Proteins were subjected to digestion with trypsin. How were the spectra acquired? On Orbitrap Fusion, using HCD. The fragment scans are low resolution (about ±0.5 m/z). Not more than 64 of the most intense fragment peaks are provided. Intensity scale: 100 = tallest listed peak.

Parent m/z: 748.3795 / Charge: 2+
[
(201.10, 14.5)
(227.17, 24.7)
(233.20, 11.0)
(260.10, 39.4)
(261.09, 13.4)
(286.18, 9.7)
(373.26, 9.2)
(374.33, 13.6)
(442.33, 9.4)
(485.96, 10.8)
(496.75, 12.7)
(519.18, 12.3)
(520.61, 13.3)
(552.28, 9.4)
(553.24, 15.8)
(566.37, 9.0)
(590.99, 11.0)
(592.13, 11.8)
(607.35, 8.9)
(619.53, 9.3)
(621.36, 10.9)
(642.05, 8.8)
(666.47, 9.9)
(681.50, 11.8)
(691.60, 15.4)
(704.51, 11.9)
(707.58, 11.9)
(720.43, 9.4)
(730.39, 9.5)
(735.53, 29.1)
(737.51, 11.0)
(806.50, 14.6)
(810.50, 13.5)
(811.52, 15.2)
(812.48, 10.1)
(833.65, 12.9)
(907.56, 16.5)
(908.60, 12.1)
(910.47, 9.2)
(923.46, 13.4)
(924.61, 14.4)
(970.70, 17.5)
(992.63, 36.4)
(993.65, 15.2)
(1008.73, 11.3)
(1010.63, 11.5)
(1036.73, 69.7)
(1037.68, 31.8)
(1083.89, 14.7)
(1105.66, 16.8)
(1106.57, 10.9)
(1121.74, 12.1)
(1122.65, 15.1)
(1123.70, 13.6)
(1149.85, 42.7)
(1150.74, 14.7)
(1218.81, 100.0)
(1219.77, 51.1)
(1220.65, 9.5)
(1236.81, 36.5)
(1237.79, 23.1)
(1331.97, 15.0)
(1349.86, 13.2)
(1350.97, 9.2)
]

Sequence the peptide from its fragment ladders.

Precursor (2+) at m/z 748.3795: neutral mass 1494.744 Da.

Series: y; read from: C-terminus; start: water plus a proton (19.018):
y2 260.10: +241.08 = possibly K/Q + L/I (order not shown)
y 704.51: +444.41 = a gap, not read here
y 1083.89: +379.38 = a gap, not read here
Spacing between the final y ion and MH+: 411.86 = a gap, not read here

b ions in order from the N-terminus, measured from a proton (1.007):
b2 227.17: +226.16 = possibly E + P, or L/I + L/I (order not shown)
b 735.53: +508.36 = a gap, not read here
b 907.56: +172.03 = possibly A + T, or D + G (order not shown)
b 1036.73: +129.17 = E
b 1149.85: +113.12 = L/I
b 1236.81: +86.96 = S
b 1349.86: +113.05 = L/I
Subtract the last b ion from the whole peptide (MH+, less water): 127.88 = K/Q

b 227.17 plus y 1083.89 differs from the neutral mass plus two protons by 185.70 = W
b 735.53 plus y 1083.89 differs from the neutral mass plus two protons by 322.66 = possibly H + W (order not shown)
b 735.53 plus y 704.51 differs from the neutral mass plus two protons by 56.72 = G
b 907.56 plus y 704.51 differs from the neutral mass plus two protons by 115.31 = D

Together the steps give [226.16]W[322.66]GDELSL(K/Q), with each open stretch written as its mass. Leu and Ile weigh the same, so both are written L.

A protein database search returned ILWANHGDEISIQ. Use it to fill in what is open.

- IL: calculated 226.168, observed 226.16
- ANH: calculated 322.139, observed 322.66
Whole peptide: calculated 1494.747 Da, measured 1494.744.

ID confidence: 99%
Labelled peaks: 227.17 [b2] | 260.10 [y2] | 442.33 [y4-H2O] | 704.51 [y6] | 735.53 [b6] | 907.56 [b8] | 908.60 [b8 iso1] | 1036.73 [b9] | 1037.68 [b9 iso1] | 1083.89 [y10] | 1149.85 [b10] | 1150.74 [b10 iso1] | 1218.81 [b11-H2O] | 1219.77 [b11-H2O iso1] | 1236.81 [b11] | 1237.79 [b11 iso1] | 1331.97 [b12-H2O] | 1349.86 [b12] | 1350.97 [b12 iso1]